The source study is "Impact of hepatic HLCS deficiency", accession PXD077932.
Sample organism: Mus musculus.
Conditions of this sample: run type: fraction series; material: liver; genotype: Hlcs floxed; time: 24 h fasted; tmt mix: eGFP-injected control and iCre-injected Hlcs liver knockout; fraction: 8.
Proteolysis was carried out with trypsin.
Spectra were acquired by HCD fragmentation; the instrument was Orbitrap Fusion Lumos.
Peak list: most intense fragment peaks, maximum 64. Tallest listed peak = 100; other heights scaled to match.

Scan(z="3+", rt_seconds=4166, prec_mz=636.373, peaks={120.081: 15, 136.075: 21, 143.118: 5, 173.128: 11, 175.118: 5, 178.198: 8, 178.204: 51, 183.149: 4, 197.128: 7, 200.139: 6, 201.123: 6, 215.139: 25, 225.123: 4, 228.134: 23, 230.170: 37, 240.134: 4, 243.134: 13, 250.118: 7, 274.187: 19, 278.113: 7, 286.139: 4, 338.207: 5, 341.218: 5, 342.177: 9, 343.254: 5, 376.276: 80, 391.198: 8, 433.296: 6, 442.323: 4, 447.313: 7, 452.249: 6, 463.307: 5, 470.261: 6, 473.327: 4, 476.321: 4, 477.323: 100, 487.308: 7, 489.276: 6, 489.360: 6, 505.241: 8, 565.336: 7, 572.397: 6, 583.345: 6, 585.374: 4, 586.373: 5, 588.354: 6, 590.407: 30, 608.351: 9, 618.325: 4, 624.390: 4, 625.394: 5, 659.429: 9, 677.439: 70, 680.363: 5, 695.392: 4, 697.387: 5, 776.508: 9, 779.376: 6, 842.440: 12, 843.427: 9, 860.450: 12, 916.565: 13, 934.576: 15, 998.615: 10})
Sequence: ELINLNYIGTVSLTK[+229.1629] [99%]
Chemical formula: C84[13C]4H148N19[15N]O26
Intensity explained: 72%
Bond coverage: 11 of 14
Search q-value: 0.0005
Observed mass: 1906.097 Da
Ions assigned: 477.323: y2 | 376.276: y1 | 677.439: y4 | 230.170: intact tag | 590.407: y3 | 215.139: a2 | 228.134: internal-IN | 136.075: imm. Y | 934.576: y7 | 243.134: b2 | 916.565: y7-H2O | 860.450: b7 | 842.440: b7-H2O | 173.128: internal-TV-CO | 776.508: y5 | 342.177: internal-NLN | 659.429: y4-H2O | 843.427: b7-NH3 | 505.241: internal-NLNY | 391.198: internal-LNY | 250.118: internal-NY-CO | 565.336: b5-H2O | 278.113: internal-NY | 470.261: b4 | 572.397: y3-H2O | 583.345: b5 | 201.123: internal-TV | 200.139: internal-IN-CO | 452.249: b4-H2O | 338.207: b3-H2O | 697.387: b6 | 341.218: internal-LIN | 680.363: b6-NH3 | 225.123: b2-H2O